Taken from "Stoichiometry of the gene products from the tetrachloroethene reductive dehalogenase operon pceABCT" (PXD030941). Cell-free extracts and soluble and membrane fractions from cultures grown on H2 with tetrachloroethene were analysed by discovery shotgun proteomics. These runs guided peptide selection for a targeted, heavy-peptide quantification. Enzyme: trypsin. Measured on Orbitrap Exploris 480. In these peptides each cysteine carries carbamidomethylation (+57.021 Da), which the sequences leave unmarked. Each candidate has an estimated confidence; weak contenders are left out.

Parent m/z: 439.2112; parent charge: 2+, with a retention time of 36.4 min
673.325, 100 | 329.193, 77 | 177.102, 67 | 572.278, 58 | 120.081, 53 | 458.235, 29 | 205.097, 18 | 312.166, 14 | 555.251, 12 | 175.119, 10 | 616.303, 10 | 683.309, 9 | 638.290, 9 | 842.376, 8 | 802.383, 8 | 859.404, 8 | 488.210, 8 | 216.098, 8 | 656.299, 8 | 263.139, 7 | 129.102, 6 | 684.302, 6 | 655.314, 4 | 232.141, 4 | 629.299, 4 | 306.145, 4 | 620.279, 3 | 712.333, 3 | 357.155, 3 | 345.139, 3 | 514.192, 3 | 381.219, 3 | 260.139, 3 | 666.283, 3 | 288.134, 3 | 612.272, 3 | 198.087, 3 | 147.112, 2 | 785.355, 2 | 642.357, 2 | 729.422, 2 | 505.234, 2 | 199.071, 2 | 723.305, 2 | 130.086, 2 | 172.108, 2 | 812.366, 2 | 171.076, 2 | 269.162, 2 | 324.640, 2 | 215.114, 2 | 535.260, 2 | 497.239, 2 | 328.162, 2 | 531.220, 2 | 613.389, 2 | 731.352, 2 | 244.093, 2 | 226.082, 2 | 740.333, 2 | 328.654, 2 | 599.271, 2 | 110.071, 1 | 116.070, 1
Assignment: GFTNEPGR
Match confidence: 99%
Calculated mass: 876.4090 Da
Precursor mass error: -1.3 ppm
Bond coverage: 6 of 7
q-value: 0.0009
Observed mass: 876.408 Da
Peak labels: immonium F at 120.081, y1 at 175.119, a2 at 177.102, TN-H2O internal at 198.087, b2 at 205.097, y2-NH3 at 215.114, TN internal at 216.098, NE-H2O internal at 226.082, y2 at 232.141, NE internal at 244.093, b3-H2O at 288.134, b3 at 306.145, y3-NH3 at 312.166, y6-H2O^2 at 328.162, y6-NH3^2 at 328.654, y3 at 329.193, TNE internal at 345.139, y4 at 458.235, b5-H2O at 531.220, y5-NH3 at 555.251, y5 at 572.278, y6-H2O at 655.314, y6-NH3 at 656.299, y6 at 673.325, y7-H2O at 802.383